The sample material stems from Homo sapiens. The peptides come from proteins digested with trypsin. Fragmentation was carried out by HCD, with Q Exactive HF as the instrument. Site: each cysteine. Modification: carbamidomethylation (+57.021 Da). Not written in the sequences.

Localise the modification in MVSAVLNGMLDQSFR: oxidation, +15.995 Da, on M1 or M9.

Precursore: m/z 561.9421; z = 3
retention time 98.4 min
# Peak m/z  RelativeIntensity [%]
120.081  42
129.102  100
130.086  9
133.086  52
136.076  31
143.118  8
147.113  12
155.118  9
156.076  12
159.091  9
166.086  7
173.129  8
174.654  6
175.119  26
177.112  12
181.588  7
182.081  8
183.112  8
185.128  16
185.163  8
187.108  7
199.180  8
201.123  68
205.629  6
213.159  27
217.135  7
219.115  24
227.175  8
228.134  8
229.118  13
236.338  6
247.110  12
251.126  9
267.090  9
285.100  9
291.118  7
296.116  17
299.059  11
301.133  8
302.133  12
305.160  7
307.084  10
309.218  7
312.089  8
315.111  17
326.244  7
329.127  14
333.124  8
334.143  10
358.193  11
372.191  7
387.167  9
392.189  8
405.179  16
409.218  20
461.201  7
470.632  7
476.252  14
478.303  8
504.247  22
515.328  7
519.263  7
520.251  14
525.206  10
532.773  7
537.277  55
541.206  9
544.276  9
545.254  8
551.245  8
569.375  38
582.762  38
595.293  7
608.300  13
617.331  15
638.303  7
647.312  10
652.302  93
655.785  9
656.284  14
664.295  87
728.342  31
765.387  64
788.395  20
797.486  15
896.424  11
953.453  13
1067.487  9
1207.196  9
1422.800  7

M1 is the site: M[+15.9949]VSAVLNGMLDQSFR. M1 fits b(4) at 405.179, b(5) at 504.247 and b(8) at 788.395; the alternative, M9, fails to.

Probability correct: 99%
Ions assigned: y(1) = 175.12; y(3) = 409.22; y(4) = 537.28; y(5) = 652.30; y(6) = 765.39; y(7) = 896.42; y(8) = 953.45; y(9) = 1067.49; b(2) = 247.11; b(3) = 334.14; b(4) = 405.18; b(5) = 504.25; b(6) = 617.33; b(8) = 788.40; y(2)-NH3 = 305.16; y(3)-NH3 = 392.19; y(4)-H2O = 519.26; y(4)-NH3 = 520.25; b(2)-CH4SO = 183.11; b(4)-H2O = 387.17; a(2) = 219.12; a(5) = 476.25; F immonium = 120.08